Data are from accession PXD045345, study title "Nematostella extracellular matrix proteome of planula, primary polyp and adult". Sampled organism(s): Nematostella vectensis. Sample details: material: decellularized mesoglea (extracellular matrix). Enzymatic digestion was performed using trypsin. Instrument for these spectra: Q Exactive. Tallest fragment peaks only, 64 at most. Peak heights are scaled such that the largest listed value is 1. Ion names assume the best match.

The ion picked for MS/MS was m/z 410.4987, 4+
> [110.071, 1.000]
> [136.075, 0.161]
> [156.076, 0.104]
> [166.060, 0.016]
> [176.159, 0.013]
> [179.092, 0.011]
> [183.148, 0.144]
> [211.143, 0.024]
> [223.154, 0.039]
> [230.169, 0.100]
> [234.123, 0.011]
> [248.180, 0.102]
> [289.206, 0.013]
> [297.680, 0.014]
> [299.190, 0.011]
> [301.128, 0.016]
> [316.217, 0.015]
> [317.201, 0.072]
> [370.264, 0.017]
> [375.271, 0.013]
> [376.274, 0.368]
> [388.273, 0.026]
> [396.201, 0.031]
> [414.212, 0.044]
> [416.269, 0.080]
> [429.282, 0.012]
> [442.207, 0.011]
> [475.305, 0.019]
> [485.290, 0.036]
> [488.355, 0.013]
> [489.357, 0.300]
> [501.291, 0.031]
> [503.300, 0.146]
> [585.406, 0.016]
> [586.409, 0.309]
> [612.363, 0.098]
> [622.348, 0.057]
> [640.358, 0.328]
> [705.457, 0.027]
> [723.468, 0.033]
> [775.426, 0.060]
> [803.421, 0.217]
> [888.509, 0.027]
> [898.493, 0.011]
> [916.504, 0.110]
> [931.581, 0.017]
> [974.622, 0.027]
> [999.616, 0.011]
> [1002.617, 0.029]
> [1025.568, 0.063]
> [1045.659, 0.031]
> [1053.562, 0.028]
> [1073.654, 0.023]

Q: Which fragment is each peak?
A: 110.071 imm(H) | 136.075 imm(Y) | 183.148 internal PL-CO | 211.143 internal PL | 230.169 intact tag | 289.206 a1 | 301.128 internal HY | 317.201 b1 | 376.274 y1 | 388.273 a2 | 414.212 internal HYL | 416.269 b2 | 475.305 a3 | 485.290 b3-H2O | 489.357 y2 | 503.300 b3 | 586.409 y3 | 612.363 a4 | 622.348 b4-H2O | 640.358 b4 | 705.457 y4-H2O | 723.468 y4 | 775.426 a5 | 803.421 b5 | 888.509 a6 | 898.493 b6-H2O | 916.504 b6 | 999.616 y6 | 1025.568 a7 | 1053.562 b7

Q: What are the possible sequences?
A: (+229.16)-SVSHYLHPLK(+229.16)
Probability correct: 99%